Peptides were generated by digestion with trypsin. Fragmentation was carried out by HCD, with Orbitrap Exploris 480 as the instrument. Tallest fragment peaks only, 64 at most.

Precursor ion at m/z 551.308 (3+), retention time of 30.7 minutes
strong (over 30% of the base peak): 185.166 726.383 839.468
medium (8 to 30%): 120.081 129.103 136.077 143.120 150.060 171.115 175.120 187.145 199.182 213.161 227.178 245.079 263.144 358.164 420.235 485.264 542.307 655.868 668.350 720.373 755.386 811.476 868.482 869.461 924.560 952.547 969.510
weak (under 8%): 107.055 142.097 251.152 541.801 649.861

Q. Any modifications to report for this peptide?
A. Modifications to report: none.

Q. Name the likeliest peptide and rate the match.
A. LVEDLLTLSHIENR
Probability correct: 99%
Could also be: none close

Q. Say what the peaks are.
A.
  175.12 y1
  668.35 y5
  755.39 y6
  969.51 y8
  485.26 y8²⁺
  541.80 y9²⁺
  655.87 y11²⁺
  720.37 y12²⁺
  213.16 b2
  185.17 a2
  358.16 internal EDL

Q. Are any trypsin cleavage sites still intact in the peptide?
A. Zero.

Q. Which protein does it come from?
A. histidine kinase (DEACI_0176, A0A8S0Y4C4), residues 282 to 295.

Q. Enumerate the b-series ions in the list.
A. b2.

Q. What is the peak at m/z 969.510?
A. m/z 969.510 is y8: the last 8 residues (TLSHIENR), charge 1+.